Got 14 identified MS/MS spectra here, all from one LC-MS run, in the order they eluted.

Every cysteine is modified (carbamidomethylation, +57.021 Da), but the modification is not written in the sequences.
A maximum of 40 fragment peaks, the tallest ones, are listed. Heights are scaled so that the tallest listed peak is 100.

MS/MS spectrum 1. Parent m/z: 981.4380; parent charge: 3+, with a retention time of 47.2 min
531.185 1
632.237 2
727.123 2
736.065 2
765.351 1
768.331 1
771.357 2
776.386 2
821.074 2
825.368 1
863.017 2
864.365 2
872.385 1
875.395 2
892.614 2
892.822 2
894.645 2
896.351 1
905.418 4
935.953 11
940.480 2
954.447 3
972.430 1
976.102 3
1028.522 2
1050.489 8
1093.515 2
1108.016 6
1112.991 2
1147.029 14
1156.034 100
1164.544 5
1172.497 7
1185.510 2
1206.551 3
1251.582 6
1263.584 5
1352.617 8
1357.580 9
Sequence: [Acetyl]-MENNTPNGGDRPQHTSASTESQETGVR
Match confidence: 90%
Protein's organism: Toxoplasma gondii
Observed mass: 2941.292 Da
Residues whose order the peaks leave open: M1-N3, P6-N7, G8-D10, R11-H14, S18-T19, S21-R27
Fragment ions: 531.185 is b4, 632.237 is b5, 776.386 is y7, 905.418 is y8, 935.953 is y17 2+, 1050.489 is y20 2+, 1093.515 is y10, 1147.029 is y22-H2O 2+, 1156.034 is y22 2+, 1164.544 is y11, 1206.551 is y23 2+, 1251.582 is y12, 1263.584 is y24 2+, 1352.617 is y13

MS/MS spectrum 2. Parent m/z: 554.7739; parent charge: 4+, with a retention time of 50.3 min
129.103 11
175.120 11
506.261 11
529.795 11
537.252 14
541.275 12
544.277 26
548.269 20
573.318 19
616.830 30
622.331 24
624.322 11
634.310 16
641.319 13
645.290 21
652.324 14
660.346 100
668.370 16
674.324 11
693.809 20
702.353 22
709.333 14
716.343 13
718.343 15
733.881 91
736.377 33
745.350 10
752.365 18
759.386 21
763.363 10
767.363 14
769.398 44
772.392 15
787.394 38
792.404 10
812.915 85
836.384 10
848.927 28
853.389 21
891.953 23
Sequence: TSASSSASAFSSSPHRPPVAER
Match confidence: 90%
Protein's organism: Toxoplasma gondii
Observed mass: 2215.066 Da
Residues whose order the peaks leave open: T1-S5, S6-A7, P14-R16, P17-E21
Fragment ions: 175.120 is y1, 529.795 is y9 2+, 573.318 is y10 2+, 616.830 is y11 2+, 660.346 is y12 2+, 668.370 is y6, 733.881 is y13 2+, 769.398 is y14 2+, 812.915 is y15 2+, 891.953 is y17 2+

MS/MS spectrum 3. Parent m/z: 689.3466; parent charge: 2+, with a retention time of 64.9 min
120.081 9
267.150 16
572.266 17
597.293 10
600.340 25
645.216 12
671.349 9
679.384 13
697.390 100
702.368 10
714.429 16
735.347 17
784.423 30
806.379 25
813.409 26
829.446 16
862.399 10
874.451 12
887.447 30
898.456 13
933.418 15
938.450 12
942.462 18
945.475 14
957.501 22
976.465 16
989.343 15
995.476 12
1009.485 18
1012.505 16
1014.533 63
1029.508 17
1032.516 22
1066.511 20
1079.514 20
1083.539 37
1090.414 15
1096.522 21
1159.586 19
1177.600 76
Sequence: FFANNSPPDQLK
Match confidence: 99%
Protein's organism: Toxoplasma gondii
Observed mass: 1376.679 Da
Residues whose order the peaks leave open: P8-K12
Fragment ions: 120.081 is immonium F, 267.150 is a2, 600.340 is y5, 679.384 is y6-H2O, 697.390 is y6, 784.423 is y7, 898.456 is y8, 995.476 is y9-NH3, 1012.505 is y9, 1066.511 is y10-NH3, 1083.539 is y10

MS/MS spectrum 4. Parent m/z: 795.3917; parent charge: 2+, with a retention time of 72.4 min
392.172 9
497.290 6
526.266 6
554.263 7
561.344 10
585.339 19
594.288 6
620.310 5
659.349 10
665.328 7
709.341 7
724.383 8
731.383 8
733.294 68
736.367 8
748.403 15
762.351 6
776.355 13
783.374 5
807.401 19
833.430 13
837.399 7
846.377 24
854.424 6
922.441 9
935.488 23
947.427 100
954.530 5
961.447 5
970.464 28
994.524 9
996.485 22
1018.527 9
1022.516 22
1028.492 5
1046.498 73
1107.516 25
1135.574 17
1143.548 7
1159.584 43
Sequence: GNTPLHYAAAFNADK
Match confidence: 99%
Observed mass: 1588.769 Da
Residues whose order the peaks leave open: G1-L5, N12-K15
Fragment ions: 554.263 is y10 2+, 594.288 is y5, 620.310 is b6, 665.328 is y6, 736.367 is y7, 783.374 is b7, 807.401 is y8, 837.399 is b8-NH3, 854.424 is b8, 970.464 is y9, 996.485 is b10, 1107.516 is y10, 1143.548 is b11

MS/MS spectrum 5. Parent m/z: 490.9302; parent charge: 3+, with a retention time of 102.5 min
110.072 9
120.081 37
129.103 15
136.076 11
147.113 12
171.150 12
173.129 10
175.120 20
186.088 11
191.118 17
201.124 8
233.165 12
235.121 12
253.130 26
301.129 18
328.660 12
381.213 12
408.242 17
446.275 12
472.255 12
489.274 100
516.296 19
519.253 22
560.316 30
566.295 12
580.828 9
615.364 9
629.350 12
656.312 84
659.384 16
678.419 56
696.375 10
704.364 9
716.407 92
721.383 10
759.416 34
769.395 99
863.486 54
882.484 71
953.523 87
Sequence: AFGEIALIHNTER
Match confidence: 99%
Observed mass: 1469.769 Da
Residues whose order the peaks leave open: A1-I5, N10-E12
Fragment ions: 110.072 is immonium H, 120.081 is immonium F, 175.120 is y1, 191.118 is a2, 328.660 is y5 2+, 519.253 is y4, 656.312 is y5, 769.395 is y6, 882.484 is y7, 953.523 is y8

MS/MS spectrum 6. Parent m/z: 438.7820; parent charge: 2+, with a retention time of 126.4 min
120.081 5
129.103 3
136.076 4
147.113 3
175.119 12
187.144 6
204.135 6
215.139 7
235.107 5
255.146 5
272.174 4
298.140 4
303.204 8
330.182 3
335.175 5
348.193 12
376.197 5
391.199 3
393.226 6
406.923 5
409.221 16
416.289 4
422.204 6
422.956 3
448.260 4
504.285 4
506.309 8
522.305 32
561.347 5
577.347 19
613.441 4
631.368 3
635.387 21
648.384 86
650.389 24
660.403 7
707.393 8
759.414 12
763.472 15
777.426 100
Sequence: ILSFIVGK
Match confidence: 90%
Protein's organism: Toxoplasma gondii
Observed mass: 875.549 Da
Residues whose order the peaks leave open: S3-F4
Fragment ions: 120.081 is immonium F, 129.103 is y1-H2O, 147.113 is y1, 204.135 is y2, 303.204 is y3, 416.289 is y4, 650.389 is y6, 763.472 is y7

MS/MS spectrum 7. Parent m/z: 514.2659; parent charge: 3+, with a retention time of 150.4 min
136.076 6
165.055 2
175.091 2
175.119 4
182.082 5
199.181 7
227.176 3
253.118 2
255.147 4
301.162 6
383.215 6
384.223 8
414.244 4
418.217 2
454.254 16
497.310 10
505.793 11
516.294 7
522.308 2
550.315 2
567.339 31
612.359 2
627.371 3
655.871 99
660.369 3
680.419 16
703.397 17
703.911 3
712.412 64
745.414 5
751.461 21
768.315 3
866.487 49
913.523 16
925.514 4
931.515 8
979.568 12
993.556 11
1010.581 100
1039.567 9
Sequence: MAEETLDALLAAHR
Match confidence: 99%
Protein's organism: Toxoplasma gondii
Observed mass: 1539.776 Da
Residues whose order the peaks leave open: M1-T5, A12-H13
Fragment ions: 175.091 is a2, 175.119 is y1, 383.215 is y3, 454.254 is y4, 550.315 is y5-NH3, 567.339 is y5, 680.419 is y6, 751.461 is y7, 866.487 is y8, 979.568 is y9

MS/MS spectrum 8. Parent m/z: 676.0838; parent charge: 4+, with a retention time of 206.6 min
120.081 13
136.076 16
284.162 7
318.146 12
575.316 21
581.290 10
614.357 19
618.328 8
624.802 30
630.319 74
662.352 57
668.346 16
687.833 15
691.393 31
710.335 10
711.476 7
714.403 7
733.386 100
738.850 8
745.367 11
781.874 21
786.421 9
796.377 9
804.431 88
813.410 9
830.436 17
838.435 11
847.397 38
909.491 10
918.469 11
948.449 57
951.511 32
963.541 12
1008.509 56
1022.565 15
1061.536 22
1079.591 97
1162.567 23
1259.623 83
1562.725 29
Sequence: ATYIPVSMYLSTDPTLTHEYEAAK
Match confidence: 90%
Protein's organism: Toxoplasma gondii
Observed mass: 2700.306 Da
Residues whose order the peaks leave open: A1-L10, S11-T12, Y20-K24
Fragment ions: 136.076 is immonium Y, 284.162 is int(PVS), 318.146 is b3-H2O, 581.290 is y5, 630.319 is y11 2+, 687.833 is y12 2+, 710.335 is y6, 781.874 is y14 2+, 847.397 is y7, 948.449 is y8, 1061.536 is y9, 1162.567 is y10, 1259.623 is y11, 1562.725 is y14

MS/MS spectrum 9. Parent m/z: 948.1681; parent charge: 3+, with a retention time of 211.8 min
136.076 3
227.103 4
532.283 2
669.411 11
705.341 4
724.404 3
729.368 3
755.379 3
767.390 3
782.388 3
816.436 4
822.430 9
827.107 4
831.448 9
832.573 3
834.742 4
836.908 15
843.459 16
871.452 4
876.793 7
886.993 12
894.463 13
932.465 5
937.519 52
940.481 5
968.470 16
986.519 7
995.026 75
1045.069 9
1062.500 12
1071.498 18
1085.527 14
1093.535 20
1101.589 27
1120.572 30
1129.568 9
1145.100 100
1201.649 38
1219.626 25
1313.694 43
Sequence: TLPELSNVDTGASGYLLSERPVSLAPR
Match confidence: 90%
Protein's organism: Toxoplasma gondii
Observed mass: 2841.482 Da
Residues whose order the peaks leave open: T1-E4, N7-V8, G11-Y15, L16-R27
Fragment ions: 136.076 is immonium Y, 227.103 is int(PE), 669.411 is y12 2+, 886.993 is y17 2+, 937.519 is y18 2+, 986.519 is y19-NH3 2+, 995.026 is y19 2+, 1101.589 is y21 2+, 1145.100 is y22 2+, 1201.649 is y23 2+

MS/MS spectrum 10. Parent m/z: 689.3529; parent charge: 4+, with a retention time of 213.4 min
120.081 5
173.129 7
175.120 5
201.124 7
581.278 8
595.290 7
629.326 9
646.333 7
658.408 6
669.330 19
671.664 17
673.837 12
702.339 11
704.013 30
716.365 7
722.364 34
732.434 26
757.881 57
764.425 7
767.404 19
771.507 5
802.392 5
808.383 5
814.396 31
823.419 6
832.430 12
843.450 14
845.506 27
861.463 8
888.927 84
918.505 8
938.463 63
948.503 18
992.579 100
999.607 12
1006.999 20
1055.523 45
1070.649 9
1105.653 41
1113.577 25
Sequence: SLLPSFPHVFDAPSVSASSGVERPDR
Match confidence: 90%
Protein's organism: Toxoplasma gondii
Observed mass: 2753.382 Da
Residues whose order the peaks leave open: S1-L2, P4-F6, F10-D11, S14-D25
Fragment ions: 120.081 is immonium F, 173.129 is a2, 175.120 is y1, 201.124 is b2, 671.664 is y19 3+, 673.837 is y13 2+, 704.013 is y20 3+, 722.364 is y14 2+, 757.881 is y15 2+, 814.396 is y23 3+, 832.430 is b16-H2O 2+, 861.463 is b8-H2O, 888.927 is y17 2+, 938.463 is y18 2+, 1006.999 is y19 2+, 1055.523 is y20 2+

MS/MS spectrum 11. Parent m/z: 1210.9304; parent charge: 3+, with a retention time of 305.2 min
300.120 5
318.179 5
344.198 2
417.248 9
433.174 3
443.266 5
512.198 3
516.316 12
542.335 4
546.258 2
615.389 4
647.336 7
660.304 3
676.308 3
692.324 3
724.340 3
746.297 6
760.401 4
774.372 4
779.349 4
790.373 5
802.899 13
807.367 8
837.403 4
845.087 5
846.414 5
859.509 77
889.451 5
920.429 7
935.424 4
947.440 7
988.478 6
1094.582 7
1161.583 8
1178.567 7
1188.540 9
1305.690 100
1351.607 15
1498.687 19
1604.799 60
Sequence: SFESLQSWKEEFLIQSSPSDPDSFPFVVVGNK
Match confidence: 90%
Observed mass: 3629.769 Da
Residues whose order the peaks leave open: S1-Q6, W8-E11, L13-S16, P18-D20, P21-F24, P25-F26, G30-K32
Fragment ions: 300.120 is int(PSD), 318.179 is y3, 344.198 is int(PFV), 417.248 is y4, 433.174 is b4-H2O, 443.266 is int(PFVV), 512.198 is int(PSDPD), 516.316 is y5, 542.335 is int(PFVVV), 546.258 is b5-H2O, 615.389 is y6, 676.308 is b11 2+, 692.324 is b6, 779.349 is b7, 802.899 is y15 2+, 837.403 is y16-H2O 2+, 846.414 is y16 2+, 859.509 is y8, 947.440 is b8-H2O, 1305.690 is y12, 1351.607 is b11, 1498.687 is b12, 1604.799 is y15

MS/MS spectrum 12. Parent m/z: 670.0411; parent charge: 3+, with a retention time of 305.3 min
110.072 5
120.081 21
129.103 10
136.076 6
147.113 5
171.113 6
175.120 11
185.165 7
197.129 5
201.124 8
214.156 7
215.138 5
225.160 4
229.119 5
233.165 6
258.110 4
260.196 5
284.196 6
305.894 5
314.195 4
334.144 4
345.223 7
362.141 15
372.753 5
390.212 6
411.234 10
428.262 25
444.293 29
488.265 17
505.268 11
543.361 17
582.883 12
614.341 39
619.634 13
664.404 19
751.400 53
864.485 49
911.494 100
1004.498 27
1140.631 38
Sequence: LGVEQLDLYLIHWPGVR
Match confidence: 90%
Protein's organism: Toxoplasma gondii
Observed mass: 2007.101 Da
Residues whose order the peaks leave open: L1-G2, V3-L8, Y9-L10, P14-V16
Fragment ions: 110.072 is immonium H, 136.076 is immonium Y, 171.113 is b2, 175.120 is y1, 411.234 is y4-NH3, 428.262 is y4, 505.268 is int(LDLY), 614.341 is y5, 751.400 is y6, 864.485 is y7, 1140.631 is y9

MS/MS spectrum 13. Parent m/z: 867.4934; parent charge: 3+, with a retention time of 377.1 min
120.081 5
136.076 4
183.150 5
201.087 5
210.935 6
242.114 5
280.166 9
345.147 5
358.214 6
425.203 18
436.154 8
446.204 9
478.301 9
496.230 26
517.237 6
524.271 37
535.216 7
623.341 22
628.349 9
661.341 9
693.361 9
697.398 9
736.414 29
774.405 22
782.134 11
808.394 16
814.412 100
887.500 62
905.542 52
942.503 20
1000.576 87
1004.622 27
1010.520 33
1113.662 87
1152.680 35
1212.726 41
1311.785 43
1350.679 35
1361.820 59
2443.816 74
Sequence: APGYQPSLPVTQPIFVSQLVAFLK
Match confidence: 90%
Observed mass: 2599.458 Da
Residues whose order the peaks leave open: A1-Q5, P6-L8, P9-V10, T11-Q12, P13-F15, S17-V20, A21-K24
Fragment ions: 120.081 is immonium F, 136.076 is immonium Y, 358.214 is int(PIF), 446.204 is int(PGYQ), 478.301 is y4, 517.237 is b5, 814.412 is b8, 905.542 is y8, 1004.622 is y9, 1010.520 is b10, 1361.820 is y12

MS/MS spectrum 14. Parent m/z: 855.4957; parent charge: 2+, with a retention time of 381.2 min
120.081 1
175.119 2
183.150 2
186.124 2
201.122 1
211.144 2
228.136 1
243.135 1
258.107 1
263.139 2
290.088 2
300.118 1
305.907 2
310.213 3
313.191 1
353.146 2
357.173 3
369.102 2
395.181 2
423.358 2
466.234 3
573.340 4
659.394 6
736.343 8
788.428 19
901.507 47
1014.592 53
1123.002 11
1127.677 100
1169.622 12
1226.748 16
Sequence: EGSPLVLLLENVIASR
Match confidence: 90%
Observed mass: 1708.977 Da
Residues whose order the peaks leave open: E1-L5, N11-S15
Fragment ions: 175.119 is y1, 183.150 is int(PL-CO), 211.144 is int(PL), 243.135 is int(LE), 310.213 is int(PLV), 353.146 is b4-H2O, 466.234 is b5-H2O, 659.394 is y6, 788.428 is y7, 901.507 is y8, 1014.592 is y9, 1127.677 is y10, 1226.748 is y11

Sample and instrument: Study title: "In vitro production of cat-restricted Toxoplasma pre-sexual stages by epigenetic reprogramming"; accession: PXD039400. The study's record names Homo sapiens and Toxoplasma gondii RH. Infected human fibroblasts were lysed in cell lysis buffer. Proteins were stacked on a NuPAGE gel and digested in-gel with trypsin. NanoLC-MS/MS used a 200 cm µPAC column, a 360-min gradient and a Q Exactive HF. Recorded for this sample: strain: RH AP2XII-1 mAID / AP2XI-2 mAID; material: infected human foreskin fibroblast cells; genotype: AP2XII-1 and AP2XI-2 conditional double knockdown (auxin-inducible degron); treatment: indole-3-acetic acid (AP2 depletion); time: 48 h; medium: DMEM with 10% fetal bovine serum. Proteins were digested with trypsin. Instrument used: Q Exactive HF.